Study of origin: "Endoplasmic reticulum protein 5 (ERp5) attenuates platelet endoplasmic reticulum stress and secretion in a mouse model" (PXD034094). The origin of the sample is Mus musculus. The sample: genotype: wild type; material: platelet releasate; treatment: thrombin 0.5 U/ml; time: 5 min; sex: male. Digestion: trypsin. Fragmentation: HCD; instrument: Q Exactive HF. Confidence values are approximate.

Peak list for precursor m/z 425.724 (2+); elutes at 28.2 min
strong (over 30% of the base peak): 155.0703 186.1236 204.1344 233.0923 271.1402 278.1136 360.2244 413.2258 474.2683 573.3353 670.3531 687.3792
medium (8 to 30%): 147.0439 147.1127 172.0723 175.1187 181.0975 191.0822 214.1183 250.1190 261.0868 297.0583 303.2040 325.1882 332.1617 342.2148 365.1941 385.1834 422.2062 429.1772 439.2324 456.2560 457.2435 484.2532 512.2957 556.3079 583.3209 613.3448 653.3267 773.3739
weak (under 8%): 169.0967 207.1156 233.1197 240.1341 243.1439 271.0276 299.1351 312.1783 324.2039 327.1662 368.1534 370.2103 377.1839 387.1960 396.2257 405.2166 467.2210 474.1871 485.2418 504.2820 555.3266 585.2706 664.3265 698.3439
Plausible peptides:
- YNVNGVGK (confidence 99%)
Modified residues: none | Formula: C37H59N11O12 | Theoretical neutral mass: 849.4345 Da | Matched intensity: 59% | Backbone bonds with an ion: 7 of 7 | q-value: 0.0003 | Protein: Glia-derived nexin (Serpine2, Q07235) | Location: 83-90 | Organism: Mus musculus | Precursor neutral mass: 849.433 Da | Stretches of unproven order: none
Interpreted peaks: [(147.1127, "y1"), (172.0723, "int. NG"), (186.1236, "y2-H2O"), (204.1344, "y2"), (214.1183, "int. NV"), (250.1190, "a2"), (261.0868, "b2-NH3"), (271.1402, "int. VNG"), (278.1136, "b2"), (303.2040, "y3"), (342.2148, "y4-H2O"), (360.2244, "y4"), (370.2103, "int. VNGV"), (377.1839, "b3"), (385.1834, "int. NVNG"), (457.2435, "y5-NH3"), (474.2683, "y5"), (556.3079, "y6-NH3"), (573.3353, "y6"), (670.3531, "y7-NH3"), (687.3792, "y7")]
Another precursor seems to contribute: KEFVC(+57.02)TVTHR, charge 3, m/z 426.22; its peaks: y1 175.1187, y2 312.1783, b3 405.2166, y3 413.2258, b4 504.2820, y4 512.2957, y5 613.3448, y6 773.3739